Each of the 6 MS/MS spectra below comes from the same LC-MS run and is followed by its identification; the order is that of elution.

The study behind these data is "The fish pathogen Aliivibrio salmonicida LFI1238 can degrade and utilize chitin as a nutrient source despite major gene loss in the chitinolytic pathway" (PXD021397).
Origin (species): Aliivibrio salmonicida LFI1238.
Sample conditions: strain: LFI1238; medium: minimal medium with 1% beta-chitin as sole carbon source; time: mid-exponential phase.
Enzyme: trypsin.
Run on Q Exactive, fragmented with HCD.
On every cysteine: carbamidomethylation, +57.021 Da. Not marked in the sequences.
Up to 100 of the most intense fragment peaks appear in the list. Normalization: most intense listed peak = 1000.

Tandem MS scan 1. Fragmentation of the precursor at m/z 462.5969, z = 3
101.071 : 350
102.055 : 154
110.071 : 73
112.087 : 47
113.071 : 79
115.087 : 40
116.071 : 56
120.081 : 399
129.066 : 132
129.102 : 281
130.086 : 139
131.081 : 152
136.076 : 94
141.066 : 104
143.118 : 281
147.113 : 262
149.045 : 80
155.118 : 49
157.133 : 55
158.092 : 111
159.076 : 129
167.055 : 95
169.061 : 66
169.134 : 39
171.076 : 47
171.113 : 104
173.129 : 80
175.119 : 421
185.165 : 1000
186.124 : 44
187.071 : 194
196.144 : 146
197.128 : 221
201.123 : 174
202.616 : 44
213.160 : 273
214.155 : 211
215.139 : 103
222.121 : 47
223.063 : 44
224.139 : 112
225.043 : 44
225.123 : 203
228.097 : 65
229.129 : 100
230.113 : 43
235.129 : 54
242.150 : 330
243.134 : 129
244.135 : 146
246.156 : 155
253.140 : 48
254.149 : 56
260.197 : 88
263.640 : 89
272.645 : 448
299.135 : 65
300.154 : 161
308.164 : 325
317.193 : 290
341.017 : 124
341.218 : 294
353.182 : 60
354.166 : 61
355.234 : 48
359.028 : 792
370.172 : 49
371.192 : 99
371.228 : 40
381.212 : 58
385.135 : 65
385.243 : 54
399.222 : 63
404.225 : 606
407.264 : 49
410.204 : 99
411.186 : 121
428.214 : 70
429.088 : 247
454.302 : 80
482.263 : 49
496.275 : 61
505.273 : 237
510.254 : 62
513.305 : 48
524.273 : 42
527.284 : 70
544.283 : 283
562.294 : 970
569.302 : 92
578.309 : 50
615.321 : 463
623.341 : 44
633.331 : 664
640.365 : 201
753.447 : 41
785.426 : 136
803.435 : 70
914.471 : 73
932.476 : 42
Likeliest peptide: VIQLEGIAGTSAAR
Assignment confidence: firm
Matched peaks:
- Q immonium, 101.071
- E immonium, 102.055
- R-17 immonium, 112.087
- int AG, 129.066
- int GT-28, 131.081
- int GT-18, 141.066
- int GI-28, 143.118
- y1-17, 158.092
- int GT, 159.076
- int EG-18, 169.061
- int GI, 171.113
- y1, 175.119
- a2, 185.165
- int EG, 187.071
- y4(2+), 202.616
- b2, 213.160
- int IQ-28, 214.155
- int LE-28, 215.139
- int LE-18, 225.123
- y2-17, 229.129
- int AGT, 230.113
- int IQ, 242.150
- int LE, 243.134
- y5-18(2+), 244.135
- y2, 246.156
- y5(2+), 253.140
- y6-18(2+), 272.645
- int LEG, 300.154
- y7-18(2+), 308.164
- y3, 317.193
- b3, 341.218
- int QLE-18, 353.182
- int IQL, 355.234
- int QLE, 371.192
- y4, 404.225
- int QLEG, 428.214
- b4, 454.302
- y5, 505.273
- y6-18, 544.283
- y6, 562.294
- y12-18(2+), 578.309
- y7-18, 615.321
- b6-17, 623.341
- y7, 633.331
- b6, 640.365
- b7, 753.447
- y9-18, 785.426
- y9, 803.435
- y10-18, 914.471
- y10, 932.476

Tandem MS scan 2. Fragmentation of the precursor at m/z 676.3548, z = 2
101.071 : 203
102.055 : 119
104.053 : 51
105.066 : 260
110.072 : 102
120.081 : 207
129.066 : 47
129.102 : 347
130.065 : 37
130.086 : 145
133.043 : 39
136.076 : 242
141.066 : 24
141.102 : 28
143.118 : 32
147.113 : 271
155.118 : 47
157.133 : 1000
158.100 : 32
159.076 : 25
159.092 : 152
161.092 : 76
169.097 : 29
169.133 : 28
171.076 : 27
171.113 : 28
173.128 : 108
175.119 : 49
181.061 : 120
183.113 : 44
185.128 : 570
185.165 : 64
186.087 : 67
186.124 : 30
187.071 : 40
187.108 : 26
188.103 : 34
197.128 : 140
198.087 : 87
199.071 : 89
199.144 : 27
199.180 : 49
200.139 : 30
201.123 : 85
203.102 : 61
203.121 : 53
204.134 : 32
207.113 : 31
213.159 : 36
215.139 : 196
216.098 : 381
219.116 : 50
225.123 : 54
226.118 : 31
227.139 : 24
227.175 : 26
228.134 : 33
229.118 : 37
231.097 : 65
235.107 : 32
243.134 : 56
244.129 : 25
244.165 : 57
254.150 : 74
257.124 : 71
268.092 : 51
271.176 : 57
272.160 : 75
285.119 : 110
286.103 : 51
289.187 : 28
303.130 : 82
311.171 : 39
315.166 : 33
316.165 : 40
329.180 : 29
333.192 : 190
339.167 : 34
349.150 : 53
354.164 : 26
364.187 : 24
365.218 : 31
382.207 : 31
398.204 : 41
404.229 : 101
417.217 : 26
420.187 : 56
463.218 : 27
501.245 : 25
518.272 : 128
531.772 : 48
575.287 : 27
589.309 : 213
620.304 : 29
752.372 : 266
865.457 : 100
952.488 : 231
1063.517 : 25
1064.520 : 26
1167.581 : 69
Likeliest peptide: ALSQSLYANAWK
Assignment confidence: firm
Matched peaks:
- Q immonium, 101.071
- y1-18, 129.102
- y1-17, 130.086
- Y immonium, 136.076
- y1, 147.113
- a2, 157.133
- W immonium, 159.092
- int LS-28, 173.128
- int LS-18, 183.113
- b2, 185.128
- int AN, 186.087
- int SQ-28, 188.103
- int SQ-18, 198.087
- int LS, 201.123
- int YA-28, 207.113
- int SQ, 216.098
- int YA, 235.107
- a3, 244.165
- b3-18, 254.150
- int ANA, 257.124
- b3, 272.160
- int SQS-18, 285.119
- int SQS, 303.130
- int LSQ-18, 311.171
- y2-17, 316.165
- int LSQ, 329.180
- y2, 333.192
- int YAN, 349.150
- int SLY, 364.187
- b4-18, 382.207
- y3, 404.229
- int YANA, 420.187
- y4-17, 501.245
- y4, 518.272
- y9-18(2+), 531.772
- y10-18(2+), 575.287
- y5, 589.309
- y6, 752.372
- y7, 865.457
- y8, 952.488
- y9-17, 1063.517
- y9-17 isotope, 1064.520
- y10, 1167.581

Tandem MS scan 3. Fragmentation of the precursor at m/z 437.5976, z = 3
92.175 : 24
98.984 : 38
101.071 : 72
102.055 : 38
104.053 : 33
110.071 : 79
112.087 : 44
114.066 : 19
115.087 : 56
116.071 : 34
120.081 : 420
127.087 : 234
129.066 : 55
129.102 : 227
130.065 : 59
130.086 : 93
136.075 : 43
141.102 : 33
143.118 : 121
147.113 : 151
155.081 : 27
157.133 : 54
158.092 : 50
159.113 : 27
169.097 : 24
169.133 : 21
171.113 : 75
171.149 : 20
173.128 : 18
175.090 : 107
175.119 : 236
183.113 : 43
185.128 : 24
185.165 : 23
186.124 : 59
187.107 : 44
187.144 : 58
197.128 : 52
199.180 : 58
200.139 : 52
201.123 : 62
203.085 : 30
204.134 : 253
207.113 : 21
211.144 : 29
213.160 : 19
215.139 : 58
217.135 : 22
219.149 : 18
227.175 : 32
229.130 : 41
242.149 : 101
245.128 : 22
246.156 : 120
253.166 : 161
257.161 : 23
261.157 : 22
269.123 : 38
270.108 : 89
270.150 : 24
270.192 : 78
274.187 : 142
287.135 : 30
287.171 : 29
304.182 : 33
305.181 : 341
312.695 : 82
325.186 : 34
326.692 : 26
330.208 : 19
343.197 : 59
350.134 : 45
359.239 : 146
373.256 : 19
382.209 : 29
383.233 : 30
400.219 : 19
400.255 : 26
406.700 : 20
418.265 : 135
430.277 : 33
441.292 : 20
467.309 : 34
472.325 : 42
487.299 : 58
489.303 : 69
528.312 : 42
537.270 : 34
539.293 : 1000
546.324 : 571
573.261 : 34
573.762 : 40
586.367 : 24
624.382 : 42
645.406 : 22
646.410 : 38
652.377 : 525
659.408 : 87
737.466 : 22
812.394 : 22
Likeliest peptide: LRPGDILGALTGK
Assignment confidence: firm
Matched peaks:
- int GA-28, 101.071
- R-17 immonium, 112.087
- b2-17(2+), 127.087
- int GA, 129.066
- y1-18, 129.102
- y1-17, 130.086
- int LG-28, 143.118
- y1, 147.113
- int PG, 155.081
- int AL-28, 157.133
- int LG, 171.113
- b3-18(2+), 175.119
- int AL, 185.128
- y2-18, 186.124
- y2-17, 187.107
- int LT-28, 187.144
- int LT-18, 197.128
- int IL-28, 199.180
- y4-17(2+), 201.123
- y2, 204.134
- int LT, 215.139
- int IL, 227.175
- int LGA, 242.149
- b2-17, 253.166
- int PGD, 270.108
- b5(2+), 270.150
- b2, 270.192
- y3-18, 287.171
- y3, 305.181
- b6(2+), 326.692
- y7(2+), 330.208
- int GALT, 343.197
- b7(2+), 383.233
- y4-18, 400.255
- y4, 418.265
- y5, 489.303
- y6-18, 528.312
- b5, 539.293
- y6, 546.324
- a6, 624.382
- b6, 652.377
- y7, 659.408

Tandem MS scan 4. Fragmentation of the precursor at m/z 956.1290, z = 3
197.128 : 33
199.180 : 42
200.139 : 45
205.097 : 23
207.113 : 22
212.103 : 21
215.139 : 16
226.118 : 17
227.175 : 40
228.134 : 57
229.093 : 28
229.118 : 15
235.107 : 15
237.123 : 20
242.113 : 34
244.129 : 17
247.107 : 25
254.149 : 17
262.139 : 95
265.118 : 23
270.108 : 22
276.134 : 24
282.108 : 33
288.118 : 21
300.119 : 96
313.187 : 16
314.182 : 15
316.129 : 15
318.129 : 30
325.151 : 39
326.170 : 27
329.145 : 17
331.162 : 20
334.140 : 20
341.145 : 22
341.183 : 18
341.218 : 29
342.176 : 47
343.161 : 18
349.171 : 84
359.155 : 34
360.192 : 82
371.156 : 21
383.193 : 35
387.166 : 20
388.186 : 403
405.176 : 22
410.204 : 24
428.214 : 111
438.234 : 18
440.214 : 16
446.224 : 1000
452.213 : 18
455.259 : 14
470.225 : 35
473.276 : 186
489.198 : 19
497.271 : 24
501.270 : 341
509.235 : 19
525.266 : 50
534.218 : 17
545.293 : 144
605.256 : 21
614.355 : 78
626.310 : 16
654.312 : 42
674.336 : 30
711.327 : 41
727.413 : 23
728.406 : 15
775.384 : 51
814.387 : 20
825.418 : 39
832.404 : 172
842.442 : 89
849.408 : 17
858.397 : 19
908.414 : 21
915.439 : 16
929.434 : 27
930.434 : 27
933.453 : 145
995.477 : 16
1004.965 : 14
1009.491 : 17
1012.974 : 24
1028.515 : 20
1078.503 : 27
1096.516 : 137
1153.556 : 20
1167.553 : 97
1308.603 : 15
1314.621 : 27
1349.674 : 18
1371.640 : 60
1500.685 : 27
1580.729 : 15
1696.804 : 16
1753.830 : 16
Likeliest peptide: [Gln->pyro-Glu]-QYLILNNPSSGPVEGFAYTGTEVPSDK
Assignment confidence: firm
Matched peaks:
- int PV, 197.128
- int LI-28, 199.180
- int LN-28, 200.139
- int GF, 205.097
- int AY-28, 207.113
- int NP, 212.103
- int LI, 227.175
- int LN, 228.134
- int NN, 229.093
- int VE, 229.118
- int AY, 235.107
- int YT-28, 237.123
- int SGP, 242.113
- y2-18, 244.129
- a2, 247.107
- int GPV, 254.149
- y2, 262.139
- int YT, 265.118
- int GTE-18, 270.108
- int GFA, 276.134
- int PSD-18, 282.108
- int GTE, 288.118
- int PSD, 300.119
- int EGF-18, 316.129
- int PVE, 326.170
- int PSSG, 329.145
- y3-18, 331.162
- int EGF, 334.140
- int SGPV, 341.183
- int ILN, 341.218
- int LNN, 342.176
- y3, 349.171
- a3, 360.192
- b3-17, 371.156
- int GPVE, 383.193
- b3, 388.186
- int EGFA, 405.176
- y4-18, 428.214
- y4, 446.224
- int ILNN, 455.259
- a4, 473.276
- b4, 501.270
- int PSSGPV, 525.266
- y5, 545.293
- b5, 614.355
- y6, 674.336
- y7, 775.384
- y8-18, 814.387
- b7-17, 825.418
- y8, 832.404
- b7, 842.442
- y9-18, 915.439
- y9, 933.453
- b9-17, 1009.491
- y20(2+), 1012.974
- y10-18, 1078.503
- y10, 1096.516
- b11-17, 1153.556
- y11, 1167.553
- y12, 1314.621
- b13-17, 1349.674
- y13, 1371.640
- y14, 1500.685
- y16, 1696.804
- y17, 1753.830

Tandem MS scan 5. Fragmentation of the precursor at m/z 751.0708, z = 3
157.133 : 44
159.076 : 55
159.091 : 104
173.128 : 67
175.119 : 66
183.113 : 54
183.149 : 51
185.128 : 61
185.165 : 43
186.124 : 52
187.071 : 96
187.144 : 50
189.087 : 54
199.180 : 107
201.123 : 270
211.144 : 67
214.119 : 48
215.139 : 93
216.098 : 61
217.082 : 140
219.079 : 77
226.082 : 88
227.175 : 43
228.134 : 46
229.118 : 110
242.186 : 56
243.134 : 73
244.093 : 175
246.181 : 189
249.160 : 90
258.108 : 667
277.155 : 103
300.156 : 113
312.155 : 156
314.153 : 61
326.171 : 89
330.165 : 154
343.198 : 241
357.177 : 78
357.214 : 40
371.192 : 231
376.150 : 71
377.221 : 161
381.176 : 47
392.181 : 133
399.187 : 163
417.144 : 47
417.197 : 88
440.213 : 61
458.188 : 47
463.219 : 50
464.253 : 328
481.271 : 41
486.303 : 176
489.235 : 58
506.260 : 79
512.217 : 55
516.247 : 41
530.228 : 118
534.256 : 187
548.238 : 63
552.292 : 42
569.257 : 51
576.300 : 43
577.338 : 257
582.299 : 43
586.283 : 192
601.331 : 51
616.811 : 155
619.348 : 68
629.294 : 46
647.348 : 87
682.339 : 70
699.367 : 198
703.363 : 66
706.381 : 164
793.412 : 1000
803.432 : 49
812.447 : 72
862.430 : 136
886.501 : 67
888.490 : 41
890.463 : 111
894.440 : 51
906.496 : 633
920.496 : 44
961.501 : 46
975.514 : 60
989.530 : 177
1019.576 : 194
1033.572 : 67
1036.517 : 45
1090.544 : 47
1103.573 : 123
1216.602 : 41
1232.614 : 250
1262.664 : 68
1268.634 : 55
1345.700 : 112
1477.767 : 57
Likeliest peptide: AADLYLKDVNELISELSMVK
Assignment confidence: firm
Matched peaks:
- int AD-28, 159.076
- int IS-28, 173.128
- int IS-18, 183.113
- int VN-28, 186.124
- int AD, 187.071
- int SE-28, 189.087
- int LI-28, 199.180
- int IS, 201.123
- int VN, 214.119
- int NE-28, 216.098
- int SE, 217.082
- int SM, 219.079
- int NE-18, 226.082
- int LI, 227.175
- int DL, 229.118
- int LK, 242.186
- int EL, 243.134
- int NE, 244.093
- y2, 246.181
- int LY-28, 249.160
- b3, 258.108
- int LY, 277.155
- int ADL, 300.156
- a4, 343.198
- int NEL, 357.177
- int LKD, 357.214
- b4, 371.192
- y3, 377.221
- int DLY, 392.181
- int SELS, 417.197
- int DVNE, 458.188
- int ADLY, 463.219
- y4, 464.253
- a5, 506.260
- b5-18, 516.247
- b5, 534.256
- b10(2+), 552.292
- y5, 577.338
- b11(2+), 616.811
- y6, 706.381
- y7, 793.412
- y8-18, 888.490
- b8, 890.463
- y8, 906.496
- b9, 989.530
- y9, 1019.576
- b10, 1103.573
- b11, 1232.614
- y11, 1262.664
- b12, 1345.700
Likely interfering peptide: ITDAGVYAADQLFATLDPTLR [z=3] - y1 175.119, b2 215.139, b3 330.165, y4 486.303, y5 601.331, b9 862.430, y8 886.501, y9 1033.572

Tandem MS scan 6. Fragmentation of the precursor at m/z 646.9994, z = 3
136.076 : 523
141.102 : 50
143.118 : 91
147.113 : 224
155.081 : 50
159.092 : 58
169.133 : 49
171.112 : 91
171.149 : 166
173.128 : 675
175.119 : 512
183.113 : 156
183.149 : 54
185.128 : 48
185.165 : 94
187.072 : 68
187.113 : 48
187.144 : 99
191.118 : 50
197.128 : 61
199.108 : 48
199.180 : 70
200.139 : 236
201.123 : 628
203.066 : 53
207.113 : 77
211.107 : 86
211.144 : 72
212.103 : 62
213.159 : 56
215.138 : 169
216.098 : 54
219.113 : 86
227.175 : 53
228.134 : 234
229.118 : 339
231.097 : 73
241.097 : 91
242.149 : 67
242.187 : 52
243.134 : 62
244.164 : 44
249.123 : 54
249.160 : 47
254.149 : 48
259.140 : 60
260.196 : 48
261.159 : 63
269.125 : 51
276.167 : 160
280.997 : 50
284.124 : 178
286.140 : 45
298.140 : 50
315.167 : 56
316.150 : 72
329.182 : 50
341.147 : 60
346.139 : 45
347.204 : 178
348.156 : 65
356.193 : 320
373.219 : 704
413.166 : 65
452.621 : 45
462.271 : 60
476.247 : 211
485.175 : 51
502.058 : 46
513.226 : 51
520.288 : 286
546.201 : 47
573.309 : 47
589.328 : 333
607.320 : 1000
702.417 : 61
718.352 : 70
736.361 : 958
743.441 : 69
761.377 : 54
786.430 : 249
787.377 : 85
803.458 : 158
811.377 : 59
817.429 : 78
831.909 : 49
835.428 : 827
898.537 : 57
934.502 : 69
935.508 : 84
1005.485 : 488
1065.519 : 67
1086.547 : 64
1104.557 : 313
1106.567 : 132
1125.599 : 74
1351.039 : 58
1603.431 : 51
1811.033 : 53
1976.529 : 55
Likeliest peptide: LKADTEEFAVVESFPTR
Assignment confidence: firm
Matched peaks:
- int AV-28, 143.118
- int AV, 171.112
- y1, 175.119
- int AD, 187.072
- y3(2+), 187.113
- int FA-28, 191.118
- int PT, 199.108
- int KA, 200.139
- int VE-28, 201.123
- int VE-18, 211.107
- int FA, 219.113
- int VE, 229.118
- int TE, 231.097
- b2, 242.187
- y2-17, 259.140
- y2, 276.167
- int VES-18, 298.140
- int KAD, 315.167
- int VES, 316.150
- int EFA, 348.156
- y3-17, 356.193
- y3, 373.219
- y4, 520.288
- y5, 607.320
- y6-18, 718.352
- y6, 736.361
- b7, 787.377
- y7, 835.428
- y8, 934.502
- b9, 1005.485
- b10-18, 1086.547
- b10, 1104.557